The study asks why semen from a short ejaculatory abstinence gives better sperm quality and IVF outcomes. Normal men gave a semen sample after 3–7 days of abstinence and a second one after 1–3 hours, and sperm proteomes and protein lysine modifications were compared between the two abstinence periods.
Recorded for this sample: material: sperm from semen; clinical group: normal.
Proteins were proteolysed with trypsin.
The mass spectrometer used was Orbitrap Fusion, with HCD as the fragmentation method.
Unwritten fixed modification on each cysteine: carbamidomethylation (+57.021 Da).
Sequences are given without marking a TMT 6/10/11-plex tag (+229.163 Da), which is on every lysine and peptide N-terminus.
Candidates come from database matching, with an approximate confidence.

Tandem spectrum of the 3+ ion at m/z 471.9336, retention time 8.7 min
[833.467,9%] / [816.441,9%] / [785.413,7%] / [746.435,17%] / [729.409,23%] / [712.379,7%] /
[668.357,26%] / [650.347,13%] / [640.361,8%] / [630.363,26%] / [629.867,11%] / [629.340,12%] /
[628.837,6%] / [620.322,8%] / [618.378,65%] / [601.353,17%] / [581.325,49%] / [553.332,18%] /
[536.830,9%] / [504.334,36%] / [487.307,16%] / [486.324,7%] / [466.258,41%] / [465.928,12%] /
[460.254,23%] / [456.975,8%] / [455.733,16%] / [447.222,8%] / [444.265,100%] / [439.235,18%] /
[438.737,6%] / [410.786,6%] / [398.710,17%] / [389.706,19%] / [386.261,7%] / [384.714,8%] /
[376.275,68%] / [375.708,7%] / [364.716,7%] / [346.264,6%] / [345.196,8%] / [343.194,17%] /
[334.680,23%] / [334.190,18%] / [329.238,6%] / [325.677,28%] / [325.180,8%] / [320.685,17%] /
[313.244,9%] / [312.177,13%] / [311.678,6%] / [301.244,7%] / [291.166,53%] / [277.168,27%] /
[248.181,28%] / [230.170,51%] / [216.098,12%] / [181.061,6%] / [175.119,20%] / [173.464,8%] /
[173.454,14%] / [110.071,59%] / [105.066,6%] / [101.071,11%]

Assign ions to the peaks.
y1 at 376.275 | y2 at 504.334 | y3 at 618.378 | y4 at 746.435 | y5 at 833.467 | b1 at 329.238 | b2 at 444.265 | b3 at 581.325 | b3^2+ at 291.166 | b4 at 668.357 | b4^2+ at 334.680 | b5^2+ at 398.710 | b6^2+ at 455.733 | y2-H2O at 486.324 | y2-NH3 at 487.307 | y3-NH3 at 601.353 | y4-NH3 at 729.409 | y5-NH3 at 816.441 | b4-H2O at 650.347 | b4-H2O^2+ at 325.677 | b5-H2O^2+ at 389.706 | b6-NH3^2+ at 447.222 | a1 at 301.244 | a3 at 553.332 | a4 at 640.361 | precursor-H2O^3+ at 465.928 | precursor-NH3^3+ at 466.258 | internal-SQ at 216.098 | Imm-Q at 101.071 | Imm-H at 110.071 | cleaved tag at 230.170

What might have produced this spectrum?
VDHSQNQK
P(correct): 99%

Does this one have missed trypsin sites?
Count: 0.

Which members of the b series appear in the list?
b1, b2, b3, b4, b5 and b6.